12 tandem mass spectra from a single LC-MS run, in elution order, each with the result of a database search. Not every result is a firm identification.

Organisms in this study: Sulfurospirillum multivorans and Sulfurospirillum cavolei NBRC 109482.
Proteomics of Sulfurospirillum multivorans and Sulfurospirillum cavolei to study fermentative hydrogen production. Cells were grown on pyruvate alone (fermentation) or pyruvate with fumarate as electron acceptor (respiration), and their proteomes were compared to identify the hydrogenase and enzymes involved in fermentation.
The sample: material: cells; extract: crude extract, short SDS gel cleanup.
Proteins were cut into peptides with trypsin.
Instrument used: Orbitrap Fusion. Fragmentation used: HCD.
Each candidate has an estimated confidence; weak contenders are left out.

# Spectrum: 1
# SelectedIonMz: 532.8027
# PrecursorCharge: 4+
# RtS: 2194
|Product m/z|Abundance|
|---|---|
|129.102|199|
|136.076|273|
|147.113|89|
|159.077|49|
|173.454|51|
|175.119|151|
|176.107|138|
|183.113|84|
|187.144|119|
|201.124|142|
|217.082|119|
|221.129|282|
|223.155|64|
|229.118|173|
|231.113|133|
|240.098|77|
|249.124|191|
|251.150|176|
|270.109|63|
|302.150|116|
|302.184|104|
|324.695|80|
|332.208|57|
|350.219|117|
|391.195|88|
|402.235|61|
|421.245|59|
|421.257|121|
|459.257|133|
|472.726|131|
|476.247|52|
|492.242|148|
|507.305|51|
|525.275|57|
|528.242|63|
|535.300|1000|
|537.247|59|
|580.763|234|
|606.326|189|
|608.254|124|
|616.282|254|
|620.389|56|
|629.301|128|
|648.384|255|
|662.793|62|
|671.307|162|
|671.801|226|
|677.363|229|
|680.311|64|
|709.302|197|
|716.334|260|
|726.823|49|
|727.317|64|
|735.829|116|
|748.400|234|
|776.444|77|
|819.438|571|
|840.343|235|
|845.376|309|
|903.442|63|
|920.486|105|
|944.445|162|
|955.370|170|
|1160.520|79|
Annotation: none made
Sequences that fit: unidentified

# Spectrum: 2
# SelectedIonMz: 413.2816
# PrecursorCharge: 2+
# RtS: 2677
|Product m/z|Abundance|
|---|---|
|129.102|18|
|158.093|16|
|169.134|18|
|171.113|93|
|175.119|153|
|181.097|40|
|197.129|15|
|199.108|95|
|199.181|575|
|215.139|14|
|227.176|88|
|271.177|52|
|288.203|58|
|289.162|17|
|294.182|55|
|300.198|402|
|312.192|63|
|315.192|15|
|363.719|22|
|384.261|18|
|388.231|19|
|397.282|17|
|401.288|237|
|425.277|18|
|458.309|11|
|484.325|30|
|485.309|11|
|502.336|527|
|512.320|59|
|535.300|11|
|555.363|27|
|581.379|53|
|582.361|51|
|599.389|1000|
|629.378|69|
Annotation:
175.12  y1
288.20  y2
401.29  y3
502.34  y4
599.39  y5
300.20  y5++
227.18  b2
425.28  b4
158.09  y1-NH3
271.18  y2-NH3
384.26  y3-NH3
484.33  y4-H2O
485.31  y4-NH3
581.38  y5-H2O
582.36  y5-NH3
199.18  a2
397.28  a4
171.11  int(PT-CO)
181.10  int(PT-H2O)
197.13  int(TI-H2O)
199.11  int(PT)
215.14  int(TI)
294.18  int(IPT-H2O)
312.19  int(IPT)
Sequences that fit: {"LIPTIIR": "90%"}

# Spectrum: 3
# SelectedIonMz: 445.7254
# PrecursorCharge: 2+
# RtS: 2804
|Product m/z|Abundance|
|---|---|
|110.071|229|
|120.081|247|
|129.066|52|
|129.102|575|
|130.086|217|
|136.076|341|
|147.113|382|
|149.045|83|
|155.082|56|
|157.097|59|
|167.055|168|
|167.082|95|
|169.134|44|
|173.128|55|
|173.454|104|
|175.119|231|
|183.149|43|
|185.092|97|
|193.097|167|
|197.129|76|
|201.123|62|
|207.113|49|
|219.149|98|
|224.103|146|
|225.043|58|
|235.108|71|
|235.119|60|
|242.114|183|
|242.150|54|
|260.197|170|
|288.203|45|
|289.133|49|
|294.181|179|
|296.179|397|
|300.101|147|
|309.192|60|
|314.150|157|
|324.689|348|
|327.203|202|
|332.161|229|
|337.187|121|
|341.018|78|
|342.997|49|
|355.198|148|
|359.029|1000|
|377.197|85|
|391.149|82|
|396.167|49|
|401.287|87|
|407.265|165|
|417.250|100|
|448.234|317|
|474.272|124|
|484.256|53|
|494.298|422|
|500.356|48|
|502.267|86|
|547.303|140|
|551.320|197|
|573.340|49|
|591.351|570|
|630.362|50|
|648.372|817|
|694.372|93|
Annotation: none made
Sequences that fit: no reliable match
Several fragments fit a peptide of similar m/z: AGLPGSIFK/2 at m/z 445.26, with b2 129.07, y1 147.11, b3 242.15, y2 294.18, y3 407.27, y4 494.30, y5 551.32, y6 648.37

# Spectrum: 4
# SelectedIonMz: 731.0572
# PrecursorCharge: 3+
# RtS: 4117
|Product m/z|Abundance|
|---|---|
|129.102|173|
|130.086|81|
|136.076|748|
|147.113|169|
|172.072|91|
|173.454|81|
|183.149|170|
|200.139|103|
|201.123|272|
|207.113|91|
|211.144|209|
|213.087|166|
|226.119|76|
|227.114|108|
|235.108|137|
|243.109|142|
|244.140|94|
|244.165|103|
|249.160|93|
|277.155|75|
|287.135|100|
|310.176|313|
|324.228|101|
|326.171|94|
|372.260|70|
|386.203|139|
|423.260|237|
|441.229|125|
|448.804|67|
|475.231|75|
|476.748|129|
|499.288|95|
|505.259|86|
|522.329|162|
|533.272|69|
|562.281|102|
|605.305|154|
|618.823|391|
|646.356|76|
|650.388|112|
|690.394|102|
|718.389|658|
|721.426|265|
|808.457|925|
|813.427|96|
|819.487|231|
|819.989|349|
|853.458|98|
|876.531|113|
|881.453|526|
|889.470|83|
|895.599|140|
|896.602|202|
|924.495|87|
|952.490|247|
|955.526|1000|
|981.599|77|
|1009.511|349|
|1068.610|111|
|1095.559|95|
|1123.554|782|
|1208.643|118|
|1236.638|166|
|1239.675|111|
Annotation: none made
Sequences that fit: no peptide assigned

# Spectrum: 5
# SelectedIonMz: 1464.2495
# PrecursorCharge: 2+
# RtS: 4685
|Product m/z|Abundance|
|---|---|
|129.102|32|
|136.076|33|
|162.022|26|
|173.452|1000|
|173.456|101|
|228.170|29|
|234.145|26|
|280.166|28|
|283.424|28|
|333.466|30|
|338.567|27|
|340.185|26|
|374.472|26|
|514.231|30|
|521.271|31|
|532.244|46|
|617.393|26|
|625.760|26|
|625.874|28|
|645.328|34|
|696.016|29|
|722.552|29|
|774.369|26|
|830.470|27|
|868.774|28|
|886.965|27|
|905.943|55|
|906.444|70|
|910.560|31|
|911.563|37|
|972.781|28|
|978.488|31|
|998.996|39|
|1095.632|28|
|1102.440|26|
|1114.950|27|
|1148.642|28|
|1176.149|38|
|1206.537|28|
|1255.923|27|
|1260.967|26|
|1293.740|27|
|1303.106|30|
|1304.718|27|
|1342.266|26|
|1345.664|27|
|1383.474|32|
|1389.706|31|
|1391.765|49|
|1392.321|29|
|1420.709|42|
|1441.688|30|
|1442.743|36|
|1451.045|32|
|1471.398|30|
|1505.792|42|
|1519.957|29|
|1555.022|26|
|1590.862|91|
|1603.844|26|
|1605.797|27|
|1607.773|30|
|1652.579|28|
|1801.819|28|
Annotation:
1391.77  y12
1590.86  y15
532.24  b5
645.33  b6
774.37  b7
129.10  y1-H2O
1148.64  y10-NH3
514.23  b5-H2O
1206.54  b11-H2O
136.08  imm Y
Sequences that fit: {"TMVEAIEYTDAIGAAPEAIRPYSFALK": "60%"}

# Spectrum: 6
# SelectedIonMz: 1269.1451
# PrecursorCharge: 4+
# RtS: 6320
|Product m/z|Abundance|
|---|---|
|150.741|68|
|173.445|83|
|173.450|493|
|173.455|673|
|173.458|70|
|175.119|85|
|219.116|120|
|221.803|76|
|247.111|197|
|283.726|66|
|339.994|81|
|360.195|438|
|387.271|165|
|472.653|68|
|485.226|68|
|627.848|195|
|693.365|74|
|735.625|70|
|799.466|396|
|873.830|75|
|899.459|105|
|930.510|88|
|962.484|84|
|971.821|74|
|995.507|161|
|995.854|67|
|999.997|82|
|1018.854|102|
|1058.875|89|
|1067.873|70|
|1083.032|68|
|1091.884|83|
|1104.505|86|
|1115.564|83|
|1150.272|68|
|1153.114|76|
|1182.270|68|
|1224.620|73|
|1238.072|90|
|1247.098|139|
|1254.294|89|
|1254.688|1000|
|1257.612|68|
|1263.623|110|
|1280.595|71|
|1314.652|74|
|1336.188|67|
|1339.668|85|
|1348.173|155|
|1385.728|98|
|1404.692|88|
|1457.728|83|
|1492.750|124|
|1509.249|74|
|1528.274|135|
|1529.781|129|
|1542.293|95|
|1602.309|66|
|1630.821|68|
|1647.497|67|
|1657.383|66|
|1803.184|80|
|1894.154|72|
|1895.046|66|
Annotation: none made
Sequences that fit: no confident match

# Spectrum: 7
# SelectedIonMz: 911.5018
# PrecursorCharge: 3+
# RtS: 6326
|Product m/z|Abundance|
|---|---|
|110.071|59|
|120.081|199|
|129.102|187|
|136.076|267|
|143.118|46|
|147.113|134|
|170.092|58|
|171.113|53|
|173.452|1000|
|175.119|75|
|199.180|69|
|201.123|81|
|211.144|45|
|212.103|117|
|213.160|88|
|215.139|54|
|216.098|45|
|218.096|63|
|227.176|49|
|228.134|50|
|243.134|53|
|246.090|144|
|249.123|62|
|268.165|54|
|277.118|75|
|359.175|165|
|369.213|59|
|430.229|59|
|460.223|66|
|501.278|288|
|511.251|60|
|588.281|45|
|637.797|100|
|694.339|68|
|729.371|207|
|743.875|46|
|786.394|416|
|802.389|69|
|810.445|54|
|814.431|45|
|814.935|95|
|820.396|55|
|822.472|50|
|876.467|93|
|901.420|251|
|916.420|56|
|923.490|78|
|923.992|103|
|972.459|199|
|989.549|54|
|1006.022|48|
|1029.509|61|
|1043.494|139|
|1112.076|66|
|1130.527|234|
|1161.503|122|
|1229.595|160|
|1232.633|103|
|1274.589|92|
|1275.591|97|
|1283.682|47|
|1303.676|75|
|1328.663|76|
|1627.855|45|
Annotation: none made
Sequences that fit: not identified

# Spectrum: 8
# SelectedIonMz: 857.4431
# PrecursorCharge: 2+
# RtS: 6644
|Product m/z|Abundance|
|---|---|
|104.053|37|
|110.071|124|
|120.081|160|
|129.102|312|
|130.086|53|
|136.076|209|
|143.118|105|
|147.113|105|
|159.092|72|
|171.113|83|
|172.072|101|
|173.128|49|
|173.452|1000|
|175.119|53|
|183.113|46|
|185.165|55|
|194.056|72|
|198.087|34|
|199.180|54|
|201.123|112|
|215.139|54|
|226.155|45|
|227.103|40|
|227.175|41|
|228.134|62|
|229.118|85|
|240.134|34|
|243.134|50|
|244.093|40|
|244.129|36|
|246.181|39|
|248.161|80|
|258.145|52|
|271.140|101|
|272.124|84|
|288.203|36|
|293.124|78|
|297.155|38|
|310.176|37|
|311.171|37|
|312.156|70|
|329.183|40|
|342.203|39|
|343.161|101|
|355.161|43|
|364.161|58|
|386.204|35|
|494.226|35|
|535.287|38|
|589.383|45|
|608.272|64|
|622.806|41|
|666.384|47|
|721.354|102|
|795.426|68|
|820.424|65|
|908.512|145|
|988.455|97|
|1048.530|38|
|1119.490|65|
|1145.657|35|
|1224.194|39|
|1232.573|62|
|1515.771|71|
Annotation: none made
Sequences that fit: none found

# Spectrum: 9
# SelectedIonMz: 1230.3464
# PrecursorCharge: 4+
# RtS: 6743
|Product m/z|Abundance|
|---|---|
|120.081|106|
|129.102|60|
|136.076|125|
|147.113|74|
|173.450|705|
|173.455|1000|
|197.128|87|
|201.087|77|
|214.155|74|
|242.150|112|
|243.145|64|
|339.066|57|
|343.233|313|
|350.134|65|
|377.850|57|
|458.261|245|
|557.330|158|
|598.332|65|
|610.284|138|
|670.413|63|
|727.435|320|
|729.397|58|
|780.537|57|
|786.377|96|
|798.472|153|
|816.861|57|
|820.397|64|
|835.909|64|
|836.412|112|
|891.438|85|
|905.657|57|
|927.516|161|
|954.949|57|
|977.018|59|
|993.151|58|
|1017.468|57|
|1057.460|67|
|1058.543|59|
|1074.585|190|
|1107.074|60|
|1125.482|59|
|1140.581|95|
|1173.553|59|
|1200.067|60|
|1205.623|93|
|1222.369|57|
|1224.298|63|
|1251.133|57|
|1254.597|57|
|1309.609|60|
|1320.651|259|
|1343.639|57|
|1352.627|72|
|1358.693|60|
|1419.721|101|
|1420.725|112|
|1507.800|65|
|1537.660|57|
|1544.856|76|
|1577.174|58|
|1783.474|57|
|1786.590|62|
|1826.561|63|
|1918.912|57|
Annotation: none made
Sequences that fit: no confident match

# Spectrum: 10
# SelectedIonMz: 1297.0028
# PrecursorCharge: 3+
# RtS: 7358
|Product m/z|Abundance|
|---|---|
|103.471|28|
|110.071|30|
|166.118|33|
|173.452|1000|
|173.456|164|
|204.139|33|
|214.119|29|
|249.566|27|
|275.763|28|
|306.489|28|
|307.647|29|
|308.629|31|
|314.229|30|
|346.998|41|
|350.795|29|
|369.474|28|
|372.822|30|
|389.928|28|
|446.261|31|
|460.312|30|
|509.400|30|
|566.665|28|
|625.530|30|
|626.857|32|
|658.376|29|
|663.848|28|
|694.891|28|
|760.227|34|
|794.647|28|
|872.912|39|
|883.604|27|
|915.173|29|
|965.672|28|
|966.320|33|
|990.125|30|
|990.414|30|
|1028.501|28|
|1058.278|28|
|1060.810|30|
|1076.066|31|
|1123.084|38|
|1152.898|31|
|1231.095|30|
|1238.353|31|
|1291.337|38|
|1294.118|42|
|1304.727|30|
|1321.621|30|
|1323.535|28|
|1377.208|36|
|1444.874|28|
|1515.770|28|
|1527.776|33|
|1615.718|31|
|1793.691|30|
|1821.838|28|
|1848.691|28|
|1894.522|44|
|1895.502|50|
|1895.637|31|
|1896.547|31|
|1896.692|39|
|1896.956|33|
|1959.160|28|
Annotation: none made
Sequences that fit: unknown

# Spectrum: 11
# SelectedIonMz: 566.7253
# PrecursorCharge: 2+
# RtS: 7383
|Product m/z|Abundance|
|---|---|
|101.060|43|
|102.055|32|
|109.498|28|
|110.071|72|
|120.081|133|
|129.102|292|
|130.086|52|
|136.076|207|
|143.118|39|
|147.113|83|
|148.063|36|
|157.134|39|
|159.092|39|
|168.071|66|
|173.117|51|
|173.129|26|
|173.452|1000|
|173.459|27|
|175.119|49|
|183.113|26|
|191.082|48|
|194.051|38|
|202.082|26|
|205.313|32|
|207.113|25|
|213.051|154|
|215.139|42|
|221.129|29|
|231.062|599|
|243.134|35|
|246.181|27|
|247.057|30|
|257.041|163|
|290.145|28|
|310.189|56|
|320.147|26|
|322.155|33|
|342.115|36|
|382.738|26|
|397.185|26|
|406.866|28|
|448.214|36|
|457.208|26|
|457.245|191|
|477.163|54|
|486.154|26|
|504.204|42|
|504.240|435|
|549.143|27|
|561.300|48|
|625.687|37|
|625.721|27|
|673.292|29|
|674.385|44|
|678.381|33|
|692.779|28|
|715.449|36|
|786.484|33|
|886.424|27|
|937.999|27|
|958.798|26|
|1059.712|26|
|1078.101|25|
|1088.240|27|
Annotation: none made
Sequences that fit: none found

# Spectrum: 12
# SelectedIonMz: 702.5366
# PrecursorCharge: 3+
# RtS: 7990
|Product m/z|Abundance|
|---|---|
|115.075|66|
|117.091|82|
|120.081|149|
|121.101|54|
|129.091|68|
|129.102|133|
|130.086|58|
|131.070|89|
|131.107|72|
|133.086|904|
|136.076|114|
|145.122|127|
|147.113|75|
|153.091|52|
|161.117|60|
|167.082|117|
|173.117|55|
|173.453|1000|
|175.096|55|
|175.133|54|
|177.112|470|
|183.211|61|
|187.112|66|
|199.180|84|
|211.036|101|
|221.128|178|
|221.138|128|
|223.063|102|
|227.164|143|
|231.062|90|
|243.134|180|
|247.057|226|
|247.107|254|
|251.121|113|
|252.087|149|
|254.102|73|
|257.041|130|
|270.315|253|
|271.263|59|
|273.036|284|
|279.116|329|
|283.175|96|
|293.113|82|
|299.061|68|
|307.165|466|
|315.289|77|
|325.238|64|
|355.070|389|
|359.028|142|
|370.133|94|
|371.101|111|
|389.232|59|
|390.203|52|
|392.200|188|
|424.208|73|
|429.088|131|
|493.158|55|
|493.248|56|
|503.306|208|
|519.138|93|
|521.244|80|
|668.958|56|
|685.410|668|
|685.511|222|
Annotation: none made
Sequences that fit: none found